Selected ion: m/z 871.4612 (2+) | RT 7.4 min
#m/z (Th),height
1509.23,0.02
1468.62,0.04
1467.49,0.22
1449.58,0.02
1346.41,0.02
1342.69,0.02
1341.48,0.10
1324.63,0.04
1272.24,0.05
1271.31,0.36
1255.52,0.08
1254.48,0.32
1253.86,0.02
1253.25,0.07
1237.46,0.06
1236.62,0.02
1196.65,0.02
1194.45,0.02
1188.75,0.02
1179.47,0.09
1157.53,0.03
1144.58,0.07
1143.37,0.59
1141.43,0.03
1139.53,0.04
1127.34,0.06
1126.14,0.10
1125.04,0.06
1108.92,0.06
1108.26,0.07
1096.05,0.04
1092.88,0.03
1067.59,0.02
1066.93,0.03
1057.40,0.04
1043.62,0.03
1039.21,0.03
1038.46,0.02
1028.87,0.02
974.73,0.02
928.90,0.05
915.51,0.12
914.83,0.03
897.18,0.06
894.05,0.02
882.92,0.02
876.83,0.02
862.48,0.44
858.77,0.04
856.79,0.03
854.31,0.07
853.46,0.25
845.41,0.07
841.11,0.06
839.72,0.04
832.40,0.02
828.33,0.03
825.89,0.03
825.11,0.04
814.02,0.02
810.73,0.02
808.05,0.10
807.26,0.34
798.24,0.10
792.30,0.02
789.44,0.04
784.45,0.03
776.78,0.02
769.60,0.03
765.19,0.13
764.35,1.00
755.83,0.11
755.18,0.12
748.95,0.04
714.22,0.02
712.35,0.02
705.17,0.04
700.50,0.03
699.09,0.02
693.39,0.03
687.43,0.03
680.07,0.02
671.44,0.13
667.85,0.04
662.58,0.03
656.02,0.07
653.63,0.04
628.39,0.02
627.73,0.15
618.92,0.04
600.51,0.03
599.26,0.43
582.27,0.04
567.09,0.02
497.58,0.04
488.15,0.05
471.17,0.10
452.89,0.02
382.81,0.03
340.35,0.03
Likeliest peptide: VDSVSPNKSNDKPVQK (confidence 0.99)
Mods: none | Formula: C73H124N22O27 | Precursor mass error: +4.1 ppm | Intensity explained: 58% | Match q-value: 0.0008 | Taxon: Trichococcus patagoniensis | Order not shown by the fragments: V1-D2, S3-V4, P13-V14
Fragment assignments:
  471.17 y4
  599.26 y5
  714.22 y6
  828.33 y7
  915.51 y8
  1157.53 y10
  1254.48 y11
  627.73 y11^2+
  1341.48 y12
  671.44 y12^2+
  764.35 y14^2+
  488.15 b5
  699.09 b7
  1143.37 b11
  1271.31 b12
  1467.49 b14
  798.24 b15^2+
  582.27 y5-NH3
  1139.53 y10-H2O
  1237.46 y11-NH3
  755.18 y14-H2O^2+
  567.09 b6-H2O
  1449.58 b14-H2O
  862.48 precursor-H2O^2+
  1255.52 y11 iso1
  1272.24 b12 iso1
  1468.62 b14 iso1

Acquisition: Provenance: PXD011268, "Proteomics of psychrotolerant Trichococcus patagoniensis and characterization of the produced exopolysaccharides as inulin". The sample under study is from Trichococcus patagoniensis. Conditions of this sample: strain: DSM 18806T; material: cells; treatment: growth at 0 °C; extract: French press lysate, in-gel tryptic digest; fraction: gel slice a. Protease used: trypsin. Spectra were acquired by CID fragmentation; the instrument was LTQ Orbitrap. Fragment masses are of low resolution, good to about 0.5 m/z.